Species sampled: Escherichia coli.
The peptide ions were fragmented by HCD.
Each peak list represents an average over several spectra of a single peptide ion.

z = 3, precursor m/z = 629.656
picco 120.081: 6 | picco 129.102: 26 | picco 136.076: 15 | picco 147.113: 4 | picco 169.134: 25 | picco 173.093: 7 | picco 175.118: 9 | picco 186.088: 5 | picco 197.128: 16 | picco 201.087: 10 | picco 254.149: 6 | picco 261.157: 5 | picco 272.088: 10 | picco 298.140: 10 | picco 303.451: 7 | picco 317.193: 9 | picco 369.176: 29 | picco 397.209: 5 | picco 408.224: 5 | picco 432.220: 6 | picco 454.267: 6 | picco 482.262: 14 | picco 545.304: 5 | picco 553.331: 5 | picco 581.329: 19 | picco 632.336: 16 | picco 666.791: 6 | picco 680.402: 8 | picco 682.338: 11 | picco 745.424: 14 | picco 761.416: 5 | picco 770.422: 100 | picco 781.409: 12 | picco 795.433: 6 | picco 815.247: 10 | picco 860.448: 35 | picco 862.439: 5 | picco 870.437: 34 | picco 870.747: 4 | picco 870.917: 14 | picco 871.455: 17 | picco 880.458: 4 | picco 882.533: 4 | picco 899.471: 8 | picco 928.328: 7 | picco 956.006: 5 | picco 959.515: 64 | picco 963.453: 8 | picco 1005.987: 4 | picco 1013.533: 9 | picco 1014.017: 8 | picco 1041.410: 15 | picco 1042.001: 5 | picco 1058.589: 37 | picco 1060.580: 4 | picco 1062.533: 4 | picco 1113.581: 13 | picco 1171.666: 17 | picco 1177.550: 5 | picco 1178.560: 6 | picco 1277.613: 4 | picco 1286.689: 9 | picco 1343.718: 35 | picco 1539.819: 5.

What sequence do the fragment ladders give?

The 3+ precursor at m/z 629.656 corresponds to a neutral mass of 1885.946 Da.

The y ladder begins at 19.018 (water plus a proton) and is read from the C-terminus:
y1 175.118: +156.100 = R
y3 317.193: +142.075 = possibly A + A
y4 432.220: +115.027 = D
y5 545.304: +113.084 = L/I
y6 632.336: +87.032 = S
y7 745.424: +113.088 = L/I
y8 860.448: +115.024 = D
y9 959.515: +99.067 = V
y10 1058.589: +99.074 = V
y11 1171.666: +113.077 = L/I
y12 1286.689: +115.023 = D
y13 1343.718: +57.029 = G
From the last y ion to the whole peptide (MH+): 543.24 = a gap (residues unknown)

That gives {543.24}GDLVVDLSLD{142.075}R; these steps do not settle the rest. Mass does not tell L from I, so L stands for either.

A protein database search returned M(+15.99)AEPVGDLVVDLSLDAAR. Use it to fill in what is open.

M(+15.99)AEPV accounts for the 543.24 gap (calc. 543.236).
AA accounts for the 142.075 gap (calc. 142.074).
The peptide's calculated mass is 1885.946 Da.

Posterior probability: 99%
Marked peaks: 169.134 (internal PV-CO) | 173.093 (internal AE-CO) | 175.118 (y1) | 197.128 (internal PV) | 201.087 (internal AE) | 254.149 (internal PVG) | 298.140 (internal AEP) | 317.193 (y3) | 369.176 (internal PVGD) | 397.209 (internal AEPV) | 432.220 (y4) | 482.262 (internal PVGDL) | 545.304 (y5) | 581.329 (internal PVGDLV) | 632.336 (y6) | 745.424 (y7) | 761.416 (y15-H2O++) | 770.422 (y15++) | 860.448 (y8) | 959.515 (y9) | 1058.589 (y10) | 1171.666 (y11) | 1286.689 (y12) | 1343.718 (y13) | 1539.819 (y15)